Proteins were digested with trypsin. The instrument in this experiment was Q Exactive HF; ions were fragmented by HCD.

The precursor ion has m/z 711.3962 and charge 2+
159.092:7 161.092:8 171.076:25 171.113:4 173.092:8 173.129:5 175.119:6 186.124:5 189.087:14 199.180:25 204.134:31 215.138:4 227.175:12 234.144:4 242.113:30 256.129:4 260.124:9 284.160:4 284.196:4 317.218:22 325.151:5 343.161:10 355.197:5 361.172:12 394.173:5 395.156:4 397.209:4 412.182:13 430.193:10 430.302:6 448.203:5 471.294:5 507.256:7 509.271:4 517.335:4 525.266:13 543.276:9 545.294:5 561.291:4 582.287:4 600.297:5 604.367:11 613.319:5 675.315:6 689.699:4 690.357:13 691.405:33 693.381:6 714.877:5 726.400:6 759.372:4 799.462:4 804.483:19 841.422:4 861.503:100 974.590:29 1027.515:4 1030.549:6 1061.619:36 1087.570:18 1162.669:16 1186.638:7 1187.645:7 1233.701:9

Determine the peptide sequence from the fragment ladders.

Precursor m/z = 711.3962, charge = 2+, neutral mass = 1420.778 Da.

y series, read from the C-terminus, starting from water plus a proton (19.018):
y2 204.134: +185.116 = a gap (could be G + K, in either order)
y3 317.218: +113.084 = L/I
y4 430.302: +113.084 = L/I
y5 517.335: +87.033 = S
y6 604.367: +87.032 = S
y7 691.405: +87.038 = S
y8 804.483: +113.078 = L/I
y9 861.503: +57.020 = G
y10 974.590: +113.087 = L/I
y11 1061.619: +87.029 = S
y12 1162.669: +101.050 = T
y13 1233.701: +71.032 = A
From: last y ion; to: whole peptide (MH+); difference: 188.08 = a gap (could be S + T, in either order)

b series, reading in from the N-terminus, initial value a proton (1.007):
b2 189.087: +188.080 = a gap (could be G + M, or S + T, in either order)
b3 260.124: +71.037 = A
b4 361.172: +101.048 = T
b5 448.203: +87.031 = S
b6 561.291: +113.088 = L/I

These singly charged ions give only part of the sequence: [188.080 Da]ATSLGLSSSLL[185.116 Da]. Read L as L or I.

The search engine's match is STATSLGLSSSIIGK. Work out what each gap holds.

The gap of 188.080 is ST, calculated 188.080.
The gap of 185.116 is GK, calculated 185.116.
Calculated mass 1420.777 Da; observed 1420.778 Da.

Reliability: almost certain
Peaks accounted for: a_2 (161.09) | b_2-H2O (171.08) | internal LG (171.11) | internal TA (173.09) | y_2-H2O (186.12) | b_2 (189.09) | internal II-CO (199.18) | y_2 (204.13) | internal II (227.18) | b_3-H2O (242.11) | b_3 (260.12) | internal LGL (284.20) | y_3 (317.22) | b_4-H2O (343.16) | b_4 (361.17) | b_5-H2O (430.19) | y_4 (430.30) | b_5 (448.20) | y_5 (517.34) | b_6-H2O (543.28) | b_6 (561.29) | b_7-H2O (600.30) | y_6 (604.37) | y_7 (691.41) | y_8 (804.48) | y_9 (861.50) | y_10 (974.59) | y_11 (1061.62) | b_12-H2O (1087.57) | y_12 (1162.67) | y_13 (1233.70)